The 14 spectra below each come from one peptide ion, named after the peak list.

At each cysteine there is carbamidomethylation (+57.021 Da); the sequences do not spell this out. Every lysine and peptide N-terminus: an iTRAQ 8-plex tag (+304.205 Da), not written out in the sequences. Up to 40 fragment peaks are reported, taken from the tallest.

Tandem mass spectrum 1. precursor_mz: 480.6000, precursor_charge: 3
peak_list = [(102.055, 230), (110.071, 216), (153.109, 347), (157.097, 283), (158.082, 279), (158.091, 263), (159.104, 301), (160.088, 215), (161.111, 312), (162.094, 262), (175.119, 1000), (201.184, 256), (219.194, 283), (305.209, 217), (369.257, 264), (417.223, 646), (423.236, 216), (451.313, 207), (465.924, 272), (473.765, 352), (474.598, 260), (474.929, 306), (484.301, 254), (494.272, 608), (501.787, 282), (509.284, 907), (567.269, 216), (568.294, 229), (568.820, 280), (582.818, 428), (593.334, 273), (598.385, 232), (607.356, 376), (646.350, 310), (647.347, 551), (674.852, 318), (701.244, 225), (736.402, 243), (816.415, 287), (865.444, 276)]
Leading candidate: NREEIAFTR [99%]
Mass error: -3.7 ppm
Share of listed intensity explained: 48%
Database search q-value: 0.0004
Observed mass: 1438.778 Da
Matched peaks:
- y1, 175.119
- b6^2+, 509.284
- b4^2+, 417.223
- y4, 494.272
- b7^2+, 582.818
- y5, 607.356
- b5^2+, 473.765
- parent-17^3+, 474.929
- b4-17, 816.415
- y7, 865.444
- y1-17, 158.091
- parent-18^3+, 474.598
- y6, 736.402
- Imm-E, 102.055
- y3, 423.236

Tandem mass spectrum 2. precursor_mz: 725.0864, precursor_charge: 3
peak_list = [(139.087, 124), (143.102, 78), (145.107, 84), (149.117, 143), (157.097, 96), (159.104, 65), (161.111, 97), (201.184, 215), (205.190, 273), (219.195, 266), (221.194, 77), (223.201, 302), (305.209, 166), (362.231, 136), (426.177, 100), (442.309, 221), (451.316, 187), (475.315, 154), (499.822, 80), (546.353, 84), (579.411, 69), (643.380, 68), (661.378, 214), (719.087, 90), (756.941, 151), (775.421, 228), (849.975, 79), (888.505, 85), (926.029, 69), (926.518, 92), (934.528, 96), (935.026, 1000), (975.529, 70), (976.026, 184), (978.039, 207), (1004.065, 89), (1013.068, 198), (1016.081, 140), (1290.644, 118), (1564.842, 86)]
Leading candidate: GLADNLSAEDKK [99%]
Mass error: -6.6 ppm
Share of listed intensity explained: 34%
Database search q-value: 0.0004
Observed mass: 2172.237 Da
Matched peaks:
- b5, 775.421
- y2^2+, 442.309
- b4, 661.378
- y1, 451.316
- tag ion, 305.209
- b2, 475.315
- y8^2+, 756.941
- b1, 362.231
- b10, 1290.644
- parent-18^3+, 719.087
- b6, 888.505
- b3, 546.353
- y3^2+, 499.822
- y10^2+, 849.975
- b7, 975.529
- y6^2+, 643.380

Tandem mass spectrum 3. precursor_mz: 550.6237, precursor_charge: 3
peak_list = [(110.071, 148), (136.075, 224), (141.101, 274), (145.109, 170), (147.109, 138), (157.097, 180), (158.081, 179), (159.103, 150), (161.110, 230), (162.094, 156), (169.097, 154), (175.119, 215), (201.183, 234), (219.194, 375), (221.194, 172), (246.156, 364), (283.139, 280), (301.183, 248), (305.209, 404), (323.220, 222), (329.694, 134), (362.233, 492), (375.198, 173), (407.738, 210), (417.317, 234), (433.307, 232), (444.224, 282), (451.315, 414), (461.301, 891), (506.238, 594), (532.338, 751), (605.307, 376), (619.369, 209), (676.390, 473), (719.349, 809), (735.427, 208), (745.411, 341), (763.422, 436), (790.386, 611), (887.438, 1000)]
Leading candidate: GVASGSPANVMEAR [99%]
Mass error: -1.0 ppm
Share of listed intensity explained: 68%
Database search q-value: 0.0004
Observed mass: 1648.849 Da
Matched peaks:
- y8, 887.438
- b2, 461.301
- y6, 719.349
- b3, 532.338
- y7, 790.386
- y4, 506.238
- b1, 362.233
- b5, 676.390
- b6, 763.422
- y5, 605.307
- y2, 246.156
- b6-18, 745.411
- y8^2+, 444.224
- internal-PAN, 283.139
- internal-PA-28, 141.101
- a2, 433.307
- y1, 175.119
- b4, 619.369
- a6, 735.427
- y3, 375.198
- internal-PA, 169.097

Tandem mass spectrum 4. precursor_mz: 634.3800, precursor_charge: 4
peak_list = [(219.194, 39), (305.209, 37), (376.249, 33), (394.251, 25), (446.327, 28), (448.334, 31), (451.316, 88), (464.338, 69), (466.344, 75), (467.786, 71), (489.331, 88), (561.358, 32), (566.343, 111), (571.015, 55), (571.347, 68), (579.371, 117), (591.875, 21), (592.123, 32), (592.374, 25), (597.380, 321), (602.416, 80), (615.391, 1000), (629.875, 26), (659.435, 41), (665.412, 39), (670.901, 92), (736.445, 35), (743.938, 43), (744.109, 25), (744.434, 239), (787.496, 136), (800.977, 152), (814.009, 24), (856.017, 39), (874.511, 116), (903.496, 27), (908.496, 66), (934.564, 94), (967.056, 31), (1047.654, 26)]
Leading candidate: ALLGQFLFKGDAVDK [99%]
Mass error: -5.0 ppm
Share of listed intensity explained: 42%
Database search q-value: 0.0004
Observed mass: 2533.491 Da
Matched peaks:
- y8^2+, 744.434
- y9^2+, 800.977
- b5, 787.496
- y10^2+, 874.511
- y2, 566.343
- b6, 934.564
- y7^2+, 670.901
- y1, 451.316
- b2, 489.331
- b3, 602.416
- y6, 908.496
- b4, 659.435
- y3, 665.412
- tag ion, 305.209
- y4, 736.445
- b1, 376.249
- y12^2+, 967.056
- parent-18^4+, 629.875
- b7, 1047.654
- b9^2+, 814.009

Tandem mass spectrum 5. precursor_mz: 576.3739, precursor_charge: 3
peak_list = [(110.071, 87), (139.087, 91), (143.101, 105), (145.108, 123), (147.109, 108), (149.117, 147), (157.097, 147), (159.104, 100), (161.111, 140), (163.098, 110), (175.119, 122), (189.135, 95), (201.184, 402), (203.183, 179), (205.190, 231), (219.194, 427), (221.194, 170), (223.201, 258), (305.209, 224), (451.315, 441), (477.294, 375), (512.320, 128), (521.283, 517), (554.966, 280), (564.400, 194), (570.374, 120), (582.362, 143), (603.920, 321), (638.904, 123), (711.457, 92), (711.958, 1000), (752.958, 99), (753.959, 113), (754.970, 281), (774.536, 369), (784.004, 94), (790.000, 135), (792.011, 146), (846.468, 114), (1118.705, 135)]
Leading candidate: TDKPLLK [95%]
Mass error: -7.1 ppm
Share of listed intensity explained: 33%
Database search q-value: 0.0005
Observed mass: 1726.100 Da
Matched peaks:
- b2, 521.283
- y1, 451.315
- b3^2+, 477.294
- y4, 774.536
- y5^2+, 603.920
- tag ion, 305.209
- y2, 564.400
- b5^2+, 582.362
- b6^2+, 638.904
- parent-18^3+, 570.374

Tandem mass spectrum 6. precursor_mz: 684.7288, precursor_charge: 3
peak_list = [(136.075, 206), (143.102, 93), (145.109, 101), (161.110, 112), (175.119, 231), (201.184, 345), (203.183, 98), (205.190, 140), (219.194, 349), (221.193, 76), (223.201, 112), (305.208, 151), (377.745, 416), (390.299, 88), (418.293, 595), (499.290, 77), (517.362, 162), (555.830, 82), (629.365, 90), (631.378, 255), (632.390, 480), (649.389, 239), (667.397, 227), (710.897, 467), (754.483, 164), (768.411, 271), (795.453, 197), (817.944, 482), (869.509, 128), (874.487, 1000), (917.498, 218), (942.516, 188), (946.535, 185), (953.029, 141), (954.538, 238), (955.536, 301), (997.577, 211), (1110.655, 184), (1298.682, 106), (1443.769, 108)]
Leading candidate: LVDYFLQDFKR [99%]
Mass error: -0.9 ppm
Share of listed intensity explained: 52%
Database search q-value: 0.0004
Observed mass: 2051.165 Da
Matched peaks:
- b1, 418.293
- y10^2+, 817.944
- b3, 632.390
- y8^2+, 710.897
- y3^2+, 377.745
- y9^2+, 768.411
- y1, 175.119
- y5, 997.577
- Imm-Y, 136.075
- b4, 795.453
- b5, 942.516
- y6, 1110.655
- y3, 754.483
- b2, 517.362
- y4, 869.509
- b8, 1298.682
- y7^2+, 629.365
- a1, 390.299
- y6^2+, 555.830
- y5^2+, 499.290

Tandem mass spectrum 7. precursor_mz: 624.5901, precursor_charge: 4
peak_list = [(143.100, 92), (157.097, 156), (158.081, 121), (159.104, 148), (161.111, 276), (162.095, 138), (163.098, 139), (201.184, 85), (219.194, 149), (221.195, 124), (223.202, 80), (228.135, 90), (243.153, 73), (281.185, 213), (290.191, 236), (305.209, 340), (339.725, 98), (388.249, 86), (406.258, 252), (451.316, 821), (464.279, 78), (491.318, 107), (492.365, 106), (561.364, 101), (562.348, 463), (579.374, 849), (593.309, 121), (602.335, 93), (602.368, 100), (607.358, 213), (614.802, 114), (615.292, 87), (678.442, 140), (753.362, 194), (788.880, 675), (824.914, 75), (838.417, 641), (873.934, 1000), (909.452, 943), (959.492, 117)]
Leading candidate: TPVSTQSM[+15.9949]SHEAVAAVQK [90%]
Mass error: +0.1 ppm
Share of listed intensity explained: 69%
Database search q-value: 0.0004
Observed mass: 2494.331 Da
Matched peaks:
- b14^2+, 873.934
- b15^2+, 909.452
- y2, 579.374
- y1, 451.316
- b12^2+, 788.880
- b13^2+, 838.417
- y2-17, 562.348
- tag ion, 305.209
- b1, 406.258
- y2^2+, 290.191
- b11^2+, 753.362
- y3, 678.442
- y2-18, 561.364
- y3^2+, 339.725
- internal-VQ, 228.135

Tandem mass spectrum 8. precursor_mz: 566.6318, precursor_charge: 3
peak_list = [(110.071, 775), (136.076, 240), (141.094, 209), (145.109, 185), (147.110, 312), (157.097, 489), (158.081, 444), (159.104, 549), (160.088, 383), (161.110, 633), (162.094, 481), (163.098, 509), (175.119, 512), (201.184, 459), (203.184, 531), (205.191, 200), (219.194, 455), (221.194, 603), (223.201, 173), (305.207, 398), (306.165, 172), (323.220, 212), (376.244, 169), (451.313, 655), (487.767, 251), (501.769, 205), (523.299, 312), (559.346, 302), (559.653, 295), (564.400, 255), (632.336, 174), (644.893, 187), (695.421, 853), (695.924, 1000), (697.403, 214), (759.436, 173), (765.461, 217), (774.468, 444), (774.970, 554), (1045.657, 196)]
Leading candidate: ALNTSQM[+15.9949]TELGGR [90%]
Mass error: +0.9 ppm
Share of listed intensity explained: 6%
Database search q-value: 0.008
Observed mass: 1696.874 Da
Matched peaks:
- y1, 175.119
- y6, 632.336
- b1, 376.244

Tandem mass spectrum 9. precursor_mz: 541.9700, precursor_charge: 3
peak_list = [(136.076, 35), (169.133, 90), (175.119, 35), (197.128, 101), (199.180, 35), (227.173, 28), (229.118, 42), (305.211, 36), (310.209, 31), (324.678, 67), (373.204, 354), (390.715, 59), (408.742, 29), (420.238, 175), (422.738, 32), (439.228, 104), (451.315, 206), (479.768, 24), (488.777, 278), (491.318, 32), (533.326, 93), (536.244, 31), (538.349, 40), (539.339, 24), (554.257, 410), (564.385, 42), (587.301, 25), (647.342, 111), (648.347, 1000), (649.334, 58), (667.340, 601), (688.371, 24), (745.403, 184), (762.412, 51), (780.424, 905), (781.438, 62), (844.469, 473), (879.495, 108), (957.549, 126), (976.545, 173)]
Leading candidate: DIDPVLLDTYR [99%]
Mass error: +3.6 ppm
Share of listed intensity explained: 83%
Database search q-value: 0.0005
Observed mass: 1622.888 Da
Matched peaks:
- b3, 648.347
- y6, 780.424
- y5, 667.340
- b5, 844.469
- y4, 554.257
- y8^2+, 488.777
- b4, 745.403
- b1, 420.238
- y8, 976.545
- b6, 957.549
- y7, 879.495
- y3, 439.228
- internal-PV, 197.128
- b2, 533.326
- internal-PV-28, 169.133
- y6^2+, 390.715
- y5-18, 649.334
- y6-18, 762.412
- internal-ID, 229.118
- tag ion, 305.211
- y1, 175.119
- Imm-Y, 136.076
- internal-LL-28, 199.180
- y4-18, 536.244
- internal-LL, 227.173
- y8-18^2+, 479.768

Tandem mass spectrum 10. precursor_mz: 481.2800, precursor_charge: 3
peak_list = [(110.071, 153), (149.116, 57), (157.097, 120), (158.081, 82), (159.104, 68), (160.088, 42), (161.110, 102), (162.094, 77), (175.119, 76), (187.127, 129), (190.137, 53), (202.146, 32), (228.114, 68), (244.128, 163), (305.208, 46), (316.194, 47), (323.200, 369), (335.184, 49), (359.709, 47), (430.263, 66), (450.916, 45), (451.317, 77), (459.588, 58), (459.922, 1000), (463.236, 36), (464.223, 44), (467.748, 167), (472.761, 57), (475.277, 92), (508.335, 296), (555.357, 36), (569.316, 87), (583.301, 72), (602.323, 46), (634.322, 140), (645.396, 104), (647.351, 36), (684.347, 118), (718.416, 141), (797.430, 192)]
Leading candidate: YDTIHGK [95%]
Mass error: -0.3 ppm
Share of listed intensity explained: 36%
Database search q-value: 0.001
Observed mass: 1440.818 Da
Matched peaks:
- y3^2+, 323.200
- y2, 508.335
- b4, 797.430
- b5^2+, 467.748
- Imm-H, 110.071
- b3, 684.347
- y3, 645.396
- parent-18^3+, 475.277
- y1, 451.317
- b2, 583.301
- y5^2+, 430.263

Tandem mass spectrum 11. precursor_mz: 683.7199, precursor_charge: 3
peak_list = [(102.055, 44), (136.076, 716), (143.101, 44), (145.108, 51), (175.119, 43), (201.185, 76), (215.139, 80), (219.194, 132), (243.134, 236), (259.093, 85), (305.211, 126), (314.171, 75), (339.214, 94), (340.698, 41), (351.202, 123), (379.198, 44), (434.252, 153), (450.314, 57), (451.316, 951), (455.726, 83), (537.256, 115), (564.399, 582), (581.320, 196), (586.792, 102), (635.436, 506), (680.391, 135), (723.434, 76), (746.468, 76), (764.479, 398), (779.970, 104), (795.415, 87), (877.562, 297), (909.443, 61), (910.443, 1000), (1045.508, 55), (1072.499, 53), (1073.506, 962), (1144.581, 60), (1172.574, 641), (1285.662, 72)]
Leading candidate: EFVDDYVLEAIK [99%]
Mass error: +4.3 ppm
Share of listed intensity explained: 84%
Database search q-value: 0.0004
Observed mass: 2048.138 Da
Matched peaks:
- b5, 910.443
- b6, 1073.506
- y1, 451.316
- Imm-Y, 136.076
- b7, 1172.574
- y2, 564.399
- y3, 635.436
- y4, 764.479
- y5, 877.562
- internal-LE, 243.134
- b2, 581.320
- b1, 434.252
- b3, 680.391
- tag ion, 305.211
- b4, 795.415
- internal-LE-28, 215.139
- y4-18, 746.468
- internal-LEA, 314.171
- b8, 1285.662
- a7, 1144.581
- a6, 1045.508
- Imm-E, 102.055

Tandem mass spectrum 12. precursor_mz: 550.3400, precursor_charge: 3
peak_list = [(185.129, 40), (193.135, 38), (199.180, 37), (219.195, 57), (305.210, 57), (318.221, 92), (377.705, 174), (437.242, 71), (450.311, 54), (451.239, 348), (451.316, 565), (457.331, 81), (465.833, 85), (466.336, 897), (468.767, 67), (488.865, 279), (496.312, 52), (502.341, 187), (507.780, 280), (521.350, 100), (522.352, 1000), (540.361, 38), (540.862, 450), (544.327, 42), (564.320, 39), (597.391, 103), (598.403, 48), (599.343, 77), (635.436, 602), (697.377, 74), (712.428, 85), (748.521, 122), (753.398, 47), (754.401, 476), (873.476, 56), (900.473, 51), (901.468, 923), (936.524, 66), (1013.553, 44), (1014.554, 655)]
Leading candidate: SSAFGFLLAK [90%]
Mass error: +10.4 ppm
Share of listed intensity explained: 55%
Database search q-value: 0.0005
Observed mass: 1647.998 Da
Matched peaks:
- y2, 522.352
- b6, 901.468
- b7, 1014.554
- y3, 635.436
- y1, 451.316
- b5, 754.401
- y4, 748.521
- y3^2+, 318.221
- b4, 697.377
- tag ion, 305.210
- a6, 873.476
- parent-18^3+, 544.327
- internal-LA, 185.129

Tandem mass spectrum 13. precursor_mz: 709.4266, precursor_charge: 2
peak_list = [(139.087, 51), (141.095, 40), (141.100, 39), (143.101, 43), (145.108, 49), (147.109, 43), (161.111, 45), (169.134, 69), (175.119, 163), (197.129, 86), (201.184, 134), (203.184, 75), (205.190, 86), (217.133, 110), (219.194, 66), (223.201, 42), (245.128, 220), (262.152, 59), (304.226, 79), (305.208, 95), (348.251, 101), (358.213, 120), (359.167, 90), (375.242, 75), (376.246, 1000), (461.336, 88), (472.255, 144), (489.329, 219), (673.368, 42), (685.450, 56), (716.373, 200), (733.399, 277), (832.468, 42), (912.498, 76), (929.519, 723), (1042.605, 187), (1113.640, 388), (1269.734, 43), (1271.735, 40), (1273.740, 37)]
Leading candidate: AIPVPFLNSR [99%]
Mass error: -0.7 ppm
Share of listed intensity explained: 73%
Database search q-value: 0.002
Observed mass: 1416.839 Da
Matched peaks:
- b1, 376.246
- y8, 929.519
- y6, 733.399
- internal-PF, 245.128
- b2, 489.329
- y6-17, 716.373
- y9, 1042.605
- y1, 175.119
- y4-17, 472.255
- internal-PFL, 358.213
- internal-PF-28, 217.133
- a1, 348.251
- y3-17, 359.167
- a2, 461.336
- internal-PV, 197.129
- y8-17, 912.498
- internal-PV-28, 169.134
- y2, 262.152
- b4, 685.450
- y7, 832.468

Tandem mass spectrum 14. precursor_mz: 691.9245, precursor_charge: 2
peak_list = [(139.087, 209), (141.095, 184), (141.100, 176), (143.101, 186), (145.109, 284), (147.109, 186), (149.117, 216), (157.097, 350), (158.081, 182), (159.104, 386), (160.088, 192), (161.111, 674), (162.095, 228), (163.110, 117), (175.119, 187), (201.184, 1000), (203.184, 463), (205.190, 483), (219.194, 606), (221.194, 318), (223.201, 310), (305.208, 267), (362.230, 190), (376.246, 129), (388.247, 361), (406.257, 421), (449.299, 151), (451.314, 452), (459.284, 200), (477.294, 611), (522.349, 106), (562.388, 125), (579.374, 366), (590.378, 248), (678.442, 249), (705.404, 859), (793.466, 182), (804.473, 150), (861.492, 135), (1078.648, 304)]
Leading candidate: TAIDVGAK [99%]
Mass error: -3.3 ppm
Share of listed intensity explained: 36%
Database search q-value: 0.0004
Observed mass: 1381.834 Da
Matched peaks:
- b4, 705.404
- b2, 477.294
- y1, 451.314
- b1, 406.257
- y3, 579.374
- tag ion, 305.208
- y4, 678.442
- b3, 590.378
- b2-18, 459.284
- y5, 793.466
- a2, 449.299
- b5, 804.473
- b6, 861.492
- a3, 562.388
- y2, 522.349

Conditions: The specimen is from Phaeodactylum tricornutum. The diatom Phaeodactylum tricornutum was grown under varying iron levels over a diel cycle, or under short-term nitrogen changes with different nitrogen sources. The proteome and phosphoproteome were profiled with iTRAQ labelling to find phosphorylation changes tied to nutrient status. Protease: trypsin. Acquisition was done on LTQ Orbitrap Velos.